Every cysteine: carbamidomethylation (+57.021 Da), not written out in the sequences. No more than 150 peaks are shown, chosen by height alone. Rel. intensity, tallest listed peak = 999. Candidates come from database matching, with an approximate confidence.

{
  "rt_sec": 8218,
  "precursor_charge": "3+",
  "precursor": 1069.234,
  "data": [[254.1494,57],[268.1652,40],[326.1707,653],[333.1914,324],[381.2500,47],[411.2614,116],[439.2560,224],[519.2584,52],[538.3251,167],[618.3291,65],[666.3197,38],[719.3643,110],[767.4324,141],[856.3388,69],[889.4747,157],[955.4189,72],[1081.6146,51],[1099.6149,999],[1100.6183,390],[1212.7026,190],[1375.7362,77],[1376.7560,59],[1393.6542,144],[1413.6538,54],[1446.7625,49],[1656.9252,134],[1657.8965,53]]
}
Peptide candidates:
  GVPIDIVTDQTSAHDPLAYLPLGITVADWK (prob. 90%)
Modified residues: none; Molecular formula: C147H229N35O45; Calculated monoisotopic mass: 3204.6707 Da; Matched intensity: 82%; Bond coverage: 10 of 29; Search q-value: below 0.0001; From protein: Urocanate hydratase (hutU, A0AAJ6ANV2); Residues the ladder does not order: G1-P3, I4-D15, P16-A18, P21-L22, G23-I24, A27-D28, W29-K30
Assigned peaks: 254.15 b3 | 268.17 int PLG | 326.17 int PID | 333.19 y2 | 381.25 int LPLG | 439.26 int PIDI | 519.26 y4 | 538.33 int PIDIV | 618.33 y5 | 719.36 y6 | 889.47 y8 | 1081.61 y10-18 | 1099.61 y10 | 1100.62 y10+i | 1212.70 y11 | 1375.74 y12 | 1656.93 y15

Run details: The sample under study is from Microbacterium sp. Recorded for this sample: strain: Viu2A. The enzyme used for digestion was trypsin. The measurements were made on Q Exactive HF.